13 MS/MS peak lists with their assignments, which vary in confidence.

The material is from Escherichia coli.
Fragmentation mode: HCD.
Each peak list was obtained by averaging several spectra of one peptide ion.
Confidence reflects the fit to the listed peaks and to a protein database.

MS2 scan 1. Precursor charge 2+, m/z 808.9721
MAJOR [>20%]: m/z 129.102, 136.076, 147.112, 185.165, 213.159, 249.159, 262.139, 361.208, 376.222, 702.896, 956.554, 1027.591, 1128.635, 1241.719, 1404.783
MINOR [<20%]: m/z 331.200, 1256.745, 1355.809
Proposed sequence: IVYITAGTRPAIVDK
Estimated confidence: almost certain, 99%
Backbone bonds with an ion: 8 of 14; Residues whose order the peaks leave open: I1-V2, G7-I12
Ion assignments:
| m/z | ion |
|---|---|
| 147.112 | y1 |
| 262.139 | y2 |
| 361.208 | y3 |
| 956.554 | y9 |
| 1027.591 | y10 |
| 1128.635 | y11 |
| 1241.719 | y12 |
| 1404.783 | y13 |
| 702.896 | y13^2+ |
| 213.159 | b2 |
| 376.222 | b3 |
| 1256.745 | b12 |
| 1355.809 | b13 |
| 129.102 | y1-H2O |
| 185.165 | a2 |
| 136.076 | immonium Y |

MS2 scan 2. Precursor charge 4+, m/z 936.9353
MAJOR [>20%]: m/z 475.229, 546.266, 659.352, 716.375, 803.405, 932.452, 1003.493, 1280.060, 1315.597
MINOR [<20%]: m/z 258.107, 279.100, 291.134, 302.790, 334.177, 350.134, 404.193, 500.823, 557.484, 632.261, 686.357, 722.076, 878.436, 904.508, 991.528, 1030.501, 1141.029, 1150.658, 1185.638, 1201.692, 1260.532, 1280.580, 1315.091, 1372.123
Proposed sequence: IGYLC[Carbamidomethyl]SNHSISDAEDRLQGYYDALAESGIAANDR
Estimated confidence: highly likely, 90%
Backbone bonds with an ion: 11 of 33; Residues whose order the peaks leave open: I1-Y3, L4-Q18, G19-A23, N32-R34
Ion assignments:
| m/z | ion |
|---|---|
| 404.193 | y3 |
| 475.229 | y4 |
| 546.266 | y5 |
| 659.352 | y6 |
| 716.375 | y7 |
| 803.405 | y8 |
| 932.452 | y9 |
| 1003.493 | y10 |
| 334.177 | b3 |
| 1030.501 | b18^2+ |
| 1315.091 | b23^2+ |
| 279.100 | internal YD |
| 350.134 | internal YDA |
| 1315.597 | b23^2+ isotope |

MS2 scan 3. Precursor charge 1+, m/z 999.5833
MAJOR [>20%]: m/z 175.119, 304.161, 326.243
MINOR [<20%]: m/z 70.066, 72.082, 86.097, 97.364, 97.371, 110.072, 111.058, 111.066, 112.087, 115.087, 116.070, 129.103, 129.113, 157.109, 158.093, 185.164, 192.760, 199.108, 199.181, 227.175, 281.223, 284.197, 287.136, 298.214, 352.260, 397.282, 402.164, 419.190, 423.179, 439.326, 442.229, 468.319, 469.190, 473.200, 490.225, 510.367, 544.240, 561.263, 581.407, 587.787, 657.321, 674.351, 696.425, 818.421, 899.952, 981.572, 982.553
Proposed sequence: ILVIAADER
Estimated confidence: almost certain, 99%
Backbone bonds with an ion: 7 of 8; Residues whose order the peaks leave open: none
Ion assignments:
| m/z | ion |
|---|---|
| 175.119 | y1 |
| 304.161 | y2 |
| 419.190 | y3 |
| 490.225 | y4 |
| 561.263 | y5 |
| 674.351 | y6 |
| 227.175 | b2 |
| 326.243 | b3 |
| 439.326 | b4 |
| 510.367 | b5 |
| 581.407 | b6 |
| 696.425 | b7 |
| 157.109 | y1-H2O |
| 473.200 | y4-NH3 |
| 544.240 | y5-NH3 |
| 657.321 | y6-NH3 |
| 199.181 | a2 |
| 981.572 | prec-H2O |
| 982.553 | prec-NH3 |
| 284.197 | internal VIA |
| 397.282 | internal LVIA |
| 72.082 | immonium V |
| 86.097 | immonium L/I |
| 112.087 | immonium R-NH3 |
| 129.113 | immonium R |

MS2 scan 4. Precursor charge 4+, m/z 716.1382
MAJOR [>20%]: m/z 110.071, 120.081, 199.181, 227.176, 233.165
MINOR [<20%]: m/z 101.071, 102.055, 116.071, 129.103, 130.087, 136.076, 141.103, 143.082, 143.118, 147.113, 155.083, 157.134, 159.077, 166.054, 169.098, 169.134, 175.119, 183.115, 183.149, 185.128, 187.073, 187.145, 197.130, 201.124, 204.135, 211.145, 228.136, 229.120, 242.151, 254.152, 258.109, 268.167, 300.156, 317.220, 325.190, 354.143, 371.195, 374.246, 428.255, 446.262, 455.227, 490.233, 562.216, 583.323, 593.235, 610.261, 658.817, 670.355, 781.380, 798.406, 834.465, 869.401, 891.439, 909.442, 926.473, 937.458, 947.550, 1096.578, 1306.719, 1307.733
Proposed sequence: ILFLNN[Deamidated]AINHGIFSPLGIQQSHELGK
Estimated confidence: less likely, 35%
Also possible: ILFLN[Deamidated]NAINHGIFSPLGIQQSHELGK (less likely, 30%); ILFLNNAIN[Deamidated]HGIFSPLGIQQSHELGK (less likely, 25%)
Too few site-determining ions to place the modification firmly.
Ion assignments (best match):
| m/z | ion |
|---|---|
| 147.113 | y1 |
| 204.135 | y2 |
| 317.220 | y3 |
| 446.262 | y4 |
| 583.323 | y5 |
| 670.355 | y6 |
| 798.406 | y7 |
| 926.473 | y8 |
| 1096.578 | y10 |
| 1306.719 | y12 |
| 227.176 | b2 |
| 374.246 | b3 |
| 129.103 | y1-H2O |
| 130.087 | y1-NH3 |
| 428.255 | y4-H2O |
| 781.380 | y7-NH3 |
| 909.442 | y8-NH3 |
| 455.227 | y8-NH3^2+ |
| 199.181 | a2 |
| 157.134 | internal AI-CO |
| 159.077 | internal N[Deamidated]A-CO |
| 183.149 | internal PL-CO |
| 185.128 | internal AI |
| 187.073 | internal N[Deamidated]A |
| 211.145 | internal PL |
| 228.136 | internal LN |
| 242.151 | internal IQ |
| 268.167 | internal PLG |
| 300.156 | internal N[Deamidated]AI |
| 354.143 | internal SHE |
| 490.233 | internal FLNN[Deamidated] |
| 101.071 | immonium Q |
| 102.055 | immonium E |
| 110.071 | immonium H |
| 120.081 | immonium F |
| 1307.733 | y12 isotope |

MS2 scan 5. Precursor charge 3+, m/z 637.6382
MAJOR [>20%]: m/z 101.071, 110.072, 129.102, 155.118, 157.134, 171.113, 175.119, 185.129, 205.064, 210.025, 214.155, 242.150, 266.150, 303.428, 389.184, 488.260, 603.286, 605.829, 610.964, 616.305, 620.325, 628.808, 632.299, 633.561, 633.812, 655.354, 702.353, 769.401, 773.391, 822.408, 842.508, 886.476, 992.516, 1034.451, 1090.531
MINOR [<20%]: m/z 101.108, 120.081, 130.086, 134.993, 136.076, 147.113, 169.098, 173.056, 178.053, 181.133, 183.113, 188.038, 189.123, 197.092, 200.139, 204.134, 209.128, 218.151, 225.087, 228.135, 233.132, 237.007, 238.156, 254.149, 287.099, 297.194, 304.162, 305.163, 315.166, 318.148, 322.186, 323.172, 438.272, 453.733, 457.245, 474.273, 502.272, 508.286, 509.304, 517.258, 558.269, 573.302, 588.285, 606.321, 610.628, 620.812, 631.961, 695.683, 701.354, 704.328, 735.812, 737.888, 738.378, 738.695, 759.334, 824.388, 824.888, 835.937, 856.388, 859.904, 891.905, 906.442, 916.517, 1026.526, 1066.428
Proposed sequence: KALQEC[Carbamidomethyl]M[Oxidation]QHNFSVFR
Estimated confidence: highly likely, 90%
Backbone bonds with an ion: 9 of 14; Residues whose order the peaks leave open: L3-Q4, E5-Q8, S12-V13
Ion assignments:
| m/z | ion |
|---|---|
| 175.119 | y1 |
| 322.186 | y2 |
| 508.286 | y4 |
| 655.354 | y5 |
| 769.401 | y6 |
| 453.733 | y7^2+ |
| 735.812 | y11^2+ |
| 856.388 | y13^2+ |
| 891.905 | y14^2+ |
| 200.139 | b2 |
| 305.163 | y2-NH3 |
| 824.388 | y13-CH4SO^2+ |
| 183.113 | b2-NH3 |
| 859.904 | b14-H2O^2+ |
| 101.108 | a1 |
| 616.305 | prec-CH4SO^3+ |
| 631.961 | prec-NH3^3+ |
| 101.071 | immonium Q |
| 110.072 | immonium H |
| 120.081 | immonium F |
| 632.299 | prec-NH3^3+ isotope |
| 824.888 | y13-CH4SO^2+ isotope |

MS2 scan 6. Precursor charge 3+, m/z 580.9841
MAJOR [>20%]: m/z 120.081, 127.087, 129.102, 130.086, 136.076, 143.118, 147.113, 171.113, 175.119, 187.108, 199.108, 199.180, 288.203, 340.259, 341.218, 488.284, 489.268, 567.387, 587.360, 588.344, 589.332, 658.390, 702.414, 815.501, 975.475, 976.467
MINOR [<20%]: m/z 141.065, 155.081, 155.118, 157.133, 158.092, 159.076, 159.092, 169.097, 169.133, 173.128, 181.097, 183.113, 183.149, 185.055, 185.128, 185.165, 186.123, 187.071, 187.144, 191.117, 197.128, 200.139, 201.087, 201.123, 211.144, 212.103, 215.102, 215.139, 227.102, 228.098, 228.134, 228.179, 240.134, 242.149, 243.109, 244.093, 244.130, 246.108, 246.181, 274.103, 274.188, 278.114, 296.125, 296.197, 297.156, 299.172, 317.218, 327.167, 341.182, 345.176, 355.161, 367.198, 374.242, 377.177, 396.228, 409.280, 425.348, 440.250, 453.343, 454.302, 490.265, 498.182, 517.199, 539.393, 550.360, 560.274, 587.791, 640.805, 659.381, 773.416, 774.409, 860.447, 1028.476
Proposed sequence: ILLIN[Deamidated]PTDSDAVGNAVK
Estimated confidence: about even, 60%
Also possible: ILLINPTDSDAVGN[Deamidated]AVK (about even, 40%)
Too few site-determining ions to place the modification firmly.
Ion assignments (best match):
| m/z | ion |
|---|---|
| 147.113 | y1 |
| 246.181 | y2 |
| 317.218 | y3 |
| 488.284 | y5 |
| 658.390 | y7 |
| 773.416 | y8 |
| 860.447 | y9 |
| 975.475 | y10 |
| 340.259 | b3 |
| 453.343 | b4 |
| 129.102 | y1-H2O |
| 130.086 | y1-NH3 |
| 550.360 | b5-H2O |
| 199.180 | a2 |
| 425.348 | a4 |
| 228.134 | internal AVG |
| 243.109 | internal GNA |
| 274.103 | internal SDA |
| 774.409 | y8 isotope |
| 976.467 | y10 isotope |

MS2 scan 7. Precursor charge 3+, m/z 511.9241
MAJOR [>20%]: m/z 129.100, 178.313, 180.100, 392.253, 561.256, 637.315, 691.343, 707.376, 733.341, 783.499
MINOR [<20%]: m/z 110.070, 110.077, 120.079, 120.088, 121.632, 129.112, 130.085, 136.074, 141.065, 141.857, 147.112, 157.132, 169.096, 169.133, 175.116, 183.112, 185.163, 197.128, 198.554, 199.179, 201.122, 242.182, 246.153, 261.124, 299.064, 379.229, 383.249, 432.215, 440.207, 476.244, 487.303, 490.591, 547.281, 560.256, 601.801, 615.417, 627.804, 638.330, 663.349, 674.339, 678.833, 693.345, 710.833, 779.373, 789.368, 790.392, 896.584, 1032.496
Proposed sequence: IM[Oxidation]AGIDKDIEGEAR
Estimated confidence: almost certain, 99%
Backbone bonds with an ion: 10 of 13; Residues whose order the peaks leave open: G4-I5, D6-K7, G11-E12
Ion assignments:
| m/z | ion |
|---|---|
| 175.116 | y1 |
| 246.153 | y2 |
| 432.215 | y4 |
| 561.256 | y5 |
| 674.339 | y6 |
| 789.368 | y7 |
| 1032.496 | y9 |
| 601.801 | y11^2+ |
| 637.315 | y12^2+ |
| 710.833 | y13^2+ |
| 261.124 | b2 |
| 678.833 | y13-CH4SO^2+ |
| 197.128 | b2-CH4SO |
| 490.591 | prec-CH4SO^3+ |
| 129.112 | immonium R |

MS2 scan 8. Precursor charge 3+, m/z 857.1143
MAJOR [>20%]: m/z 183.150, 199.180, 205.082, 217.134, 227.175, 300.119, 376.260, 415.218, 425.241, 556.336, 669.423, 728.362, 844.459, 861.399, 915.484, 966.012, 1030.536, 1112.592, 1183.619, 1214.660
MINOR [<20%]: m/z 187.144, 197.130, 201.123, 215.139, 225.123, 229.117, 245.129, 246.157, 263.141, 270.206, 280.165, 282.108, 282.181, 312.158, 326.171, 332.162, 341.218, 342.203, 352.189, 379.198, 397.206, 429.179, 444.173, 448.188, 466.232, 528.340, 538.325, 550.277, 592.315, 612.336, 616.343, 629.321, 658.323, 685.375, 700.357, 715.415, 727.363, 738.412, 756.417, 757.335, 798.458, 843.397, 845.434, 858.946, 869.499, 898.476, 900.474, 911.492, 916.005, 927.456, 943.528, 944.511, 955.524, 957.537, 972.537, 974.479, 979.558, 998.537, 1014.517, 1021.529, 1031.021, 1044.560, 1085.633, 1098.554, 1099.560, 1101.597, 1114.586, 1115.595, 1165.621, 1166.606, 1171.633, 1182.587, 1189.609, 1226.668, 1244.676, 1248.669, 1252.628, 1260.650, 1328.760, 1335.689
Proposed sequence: IIDTLIEAGADALELGIPFSDPLAD
Estimated confidence: almost certain, 99%
Backbone bonds with an ion: 12 of 24; Residues whose order the peaks leave open: T4-L5, G9-D11, L13-G16, P18-D21, P22-L23, A24-D25
Ion assignments:
| m/z | ion |
|---|---|
| 205.082 | y2 |
| 415.218 | y4 |
| 861.399 | y8 |
| 974.479 | y9 |
| 227.175 | b2 |
| 342.203 | b3 |
| 556.336 | b5 |
| 669.423 | b6 |
| 798.458 | b7 |
| 869.499 | b8 |
| 1112.592 | b11 |
| 1183.619 | b12 |
| 397.206 | y4-H2O |
| 843.397 | y8-H2O |
| 425.241 | b4-H2O |
| 538.325 | b5-H2O |
| 979.558 | b10-H2O |
| 1165.621 | b12-H2O |
| 199.180 | a2 |
| 528.340 | a5 |
| 282.108 | internal SDP-H2O |
| 282.181 | internal PLA |
| 300.119 | internal SDP |
| 326.171 | internal DPL |
| 332.162 | internal PFS |
| 1166.606 | b12-H2O isotope |

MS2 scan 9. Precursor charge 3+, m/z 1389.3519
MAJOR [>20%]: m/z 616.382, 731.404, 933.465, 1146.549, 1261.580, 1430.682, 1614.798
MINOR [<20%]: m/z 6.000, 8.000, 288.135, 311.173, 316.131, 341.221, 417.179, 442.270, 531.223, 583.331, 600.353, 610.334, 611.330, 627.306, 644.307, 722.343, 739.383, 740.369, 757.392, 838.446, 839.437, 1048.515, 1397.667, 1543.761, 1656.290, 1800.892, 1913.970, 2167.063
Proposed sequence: ILNTWEVSSDEVLASQEVHDISVAIGIDPDSDDLSQLR
Estimated confidence: highly likely, 90%
Backbone bonds with an ion: 12 of 37; Residues whose order the peaks leave open: I1-N3, W5-E6, V7-D20, S22-V23, G26-P29, S31-D32, L34-R38
Ion assignments:
| m/z | ion |
|---|---|
| 616.382 | y5 |
| 731.404 | y6 |
| 933.465 | y8 |
| 1048.515 | y9 |
| 1430.682 | y13 |
| 1543.761 | y14 |
| 1614.798 | y15 |
| 1800.892 | y17 |
| 1913.970 | y18 |
| 341.221 | b3 |
| 442.270 | b4 |
| 757.392 | b6 |
| 610.334 | b5-H2O |
| 611.330 | b5-NH3 |
| 739.383 | b6-H2O |
| 740.369 | b6-NH3 |
| 838.446 | b7-H2O |
| 839.437 | b7-NH3 |
| 288.135 | internal TW |
| 316.131 | internal WE |
| 417.179 | internal TWE |
| 531.223 | internal NTWE |

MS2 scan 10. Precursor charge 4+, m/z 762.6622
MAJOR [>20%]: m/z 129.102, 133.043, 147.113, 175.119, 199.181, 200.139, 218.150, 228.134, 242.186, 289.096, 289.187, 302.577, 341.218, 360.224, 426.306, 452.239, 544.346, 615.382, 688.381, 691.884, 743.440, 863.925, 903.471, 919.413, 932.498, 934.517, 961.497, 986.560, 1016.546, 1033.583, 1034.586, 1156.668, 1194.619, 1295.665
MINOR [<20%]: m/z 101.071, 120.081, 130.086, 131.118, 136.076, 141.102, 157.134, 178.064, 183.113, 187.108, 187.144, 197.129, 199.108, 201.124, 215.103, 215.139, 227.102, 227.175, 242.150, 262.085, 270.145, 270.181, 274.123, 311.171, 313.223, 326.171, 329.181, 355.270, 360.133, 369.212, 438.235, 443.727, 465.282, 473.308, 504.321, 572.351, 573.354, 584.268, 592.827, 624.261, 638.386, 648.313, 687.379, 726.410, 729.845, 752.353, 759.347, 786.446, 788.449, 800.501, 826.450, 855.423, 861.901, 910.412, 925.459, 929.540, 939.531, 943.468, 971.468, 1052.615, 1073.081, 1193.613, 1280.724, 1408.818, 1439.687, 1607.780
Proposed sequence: IKLAPDGMLLDIKPEGGDPALC[Carbamidomethyl]QAALAAAK
Estimated confidence: almost certain, 99%
Backbone bonds with an ion: 20 of 29; Residues whose order the peaks leave open: I1-K2, P5-D6, G7-M8, D11-I12, P14-D18, P19-A20
Ion assignments:
| m/z | ion |
|---|---|
| 147.113 | y1 |
| 218.150 | y2 |
| 289.187 | y3 |
| 360.224 | y4 |
| 473.308 | y5 |
| 544.346 | y6 |
| 615.382 | y7 |
| 743.440 | y8 |
| 903.471 | y9 |
| 452.239 | y9^2+ |
| 1016.546 | y10 |
| 592.827 | y12^2+ |
| 242.186 | b2 |
| 355.270 | b3 |
| 426.306 | b4 |
| 638.386 | b6 |
| 826.450 | b8 |
| 939.531 | b9 |
| 1052.615 | b10 |
| 1280.724 | b12 |
| 1408.818 | b13 |
| 932.498 | b18^2+ |
| 1073.081 | b21^2+ |
| 129.102 | y1-H2O |
| 130.086 | y1-NH3 |
| 200.139 | y2-H2O |
| 201.124 | y2-NH3 |
| 726.410 | y8-NH3 |
| 443.727 | y9-NH3^2+ |
| 313.223 | internal KLA |
| 360.133 | internal C[Carbamidomethyl]QA |
| 101.071 | immonium Q |
| 133.043 | immonium C(cam) |

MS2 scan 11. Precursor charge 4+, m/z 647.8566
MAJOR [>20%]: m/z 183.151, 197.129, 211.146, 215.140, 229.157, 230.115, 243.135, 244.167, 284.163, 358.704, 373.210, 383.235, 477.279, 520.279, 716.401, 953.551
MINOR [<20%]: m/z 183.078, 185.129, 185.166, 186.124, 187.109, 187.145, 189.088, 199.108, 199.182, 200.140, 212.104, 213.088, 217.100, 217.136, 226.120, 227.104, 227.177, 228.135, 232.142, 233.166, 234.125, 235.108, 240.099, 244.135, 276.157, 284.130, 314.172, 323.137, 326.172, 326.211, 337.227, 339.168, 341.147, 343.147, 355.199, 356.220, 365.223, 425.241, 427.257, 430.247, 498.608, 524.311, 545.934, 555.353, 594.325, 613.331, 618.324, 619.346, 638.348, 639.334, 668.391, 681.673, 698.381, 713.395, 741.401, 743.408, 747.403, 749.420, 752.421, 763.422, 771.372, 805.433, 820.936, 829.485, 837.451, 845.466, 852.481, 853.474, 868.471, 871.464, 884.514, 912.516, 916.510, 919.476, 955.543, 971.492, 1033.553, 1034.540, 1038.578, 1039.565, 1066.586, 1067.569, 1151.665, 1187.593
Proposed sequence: IELAKPGKEDMLSLFSLPVFPEK
Estimated confidence: almost certain, 99%
Backbone bonds with an ion: 12 of 22; Residues whose order the peaks leave open: I1-E2, P6-L14, E22-K23
Ion assignments:
| m/z | ion |
|---|---|
| 276.157 | y2 |
| 373.210 | y3 |
| 187.109 | y3^2+ |
| 520.279 | y4 |
| 619.346 | y5 |
| 716.401 | y6 |
| 358.704 | y6^2+ |
| 829.485 | y7 |
| 916.510 | y8 |
| 243.135 | b2 |
| 356.220 | b3 |
| 427.257 | b4 |
| 555.353 | b5 |
| 763.422 | b14^2+ |
| 355.199 | y3-H2O |
| 871.464 | b16-H2O^2+ |
| 215.140 | a2 |
| 314.172 | internal ELA |
| 244.135 | b2 isotope |

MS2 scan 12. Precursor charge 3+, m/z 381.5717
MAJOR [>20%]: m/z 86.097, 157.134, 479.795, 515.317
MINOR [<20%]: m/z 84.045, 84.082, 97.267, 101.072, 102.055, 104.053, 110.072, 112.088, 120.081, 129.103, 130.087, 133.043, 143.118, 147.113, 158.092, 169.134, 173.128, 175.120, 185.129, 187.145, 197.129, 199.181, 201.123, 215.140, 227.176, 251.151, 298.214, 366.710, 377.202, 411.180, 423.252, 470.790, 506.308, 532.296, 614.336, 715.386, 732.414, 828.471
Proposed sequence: IAILTVSNRR
Estimated confidence: almost certain, 99%
Backbone bonds with an ion: 6 of 9; Residues whose order the peaks leave open: T5-V6, S7-R9
Ion assignments:
| m/z | ion |
|---|---|
| 175.120 | y1 |
| 532.296 | y4 |
| 732.414 | y6 |
| 366.710 | y6^2+ |
| 423.252 | y7^2+ |
| 479.795 | y8^2+ |
| 515.317 | y9^2+ |
| 185.129 | b2 |
| 298.214 | b3 |
| 158.092 | y1-NH3 |
| 614.336 | y5-NH3 |
| 715.386 | y6-NH3 |
| 828.471 | y7-NH3 |
| 470.790 | y8-H2O^2+ |
| 506.308 | y9-H2O^2+ |
| 157.134 | a2 |
| 173.128 | internal TV-CO |
| 187.145 | internal LT-CO |
| 197.129 | internal LT-H2O |
| 199.181 | internal IL-CO |
| 201.123 | internal TV |
| 215.140 | internal LT |
| 227.176 | internal IL |
| 86.097 | immonium L/I |
| 112.088 | immonium R-NH3 |

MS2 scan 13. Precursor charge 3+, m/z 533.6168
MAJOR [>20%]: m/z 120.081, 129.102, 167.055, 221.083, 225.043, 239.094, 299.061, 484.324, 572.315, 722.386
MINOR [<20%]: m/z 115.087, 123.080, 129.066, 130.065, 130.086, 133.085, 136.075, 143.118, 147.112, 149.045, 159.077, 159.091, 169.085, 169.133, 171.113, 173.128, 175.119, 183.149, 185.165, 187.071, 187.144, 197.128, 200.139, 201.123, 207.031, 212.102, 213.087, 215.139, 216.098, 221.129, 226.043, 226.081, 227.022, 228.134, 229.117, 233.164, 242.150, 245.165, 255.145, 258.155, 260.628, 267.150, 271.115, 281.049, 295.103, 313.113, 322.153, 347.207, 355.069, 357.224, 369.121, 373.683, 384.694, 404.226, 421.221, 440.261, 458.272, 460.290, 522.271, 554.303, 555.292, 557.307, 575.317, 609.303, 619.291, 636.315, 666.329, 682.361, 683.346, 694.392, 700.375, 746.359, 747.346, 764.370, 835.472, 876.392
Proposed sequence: KAFIDFLQNTVM[Oxidation]R
Estimated confidence: almost certain, 99%
Backbone bonds with an ion: 11 of 12; Residues whose order the peaks leave open: K1-A2
Ion assignments:
| m/z | ion |
|---|---|
| 175.119 | y1 |
| 322.153 | y2 |
| 421.221 | y3 |
| 522.271 | y4 |
| 636.315 | y5 |
| 764.370 | y6 |
| 200.139 | b2 |
| 347.207 | b3 |
| 460.290 | b4 |
| 575.317 | b5 |
| 722.386 | b6 |
| 835.472 | b7 |
| 258.155 | y2-CH4SO |
| 357.224 | y3-CH4SO |
| 458.272 | y4-CH4SO |
| 572.315 | y5-CH4SO |
| 619.291 | y5-NH3 |
| 700.375 | y6-CH4SO |
| 746.359 | y6-H2O |
| 747.346 | y6-NH3 |
| 373.683 | y6-H2O^2+ |
| 557.307 | b5-H2O |
| 694.392 | a6 |
| 120.081 | immonium F |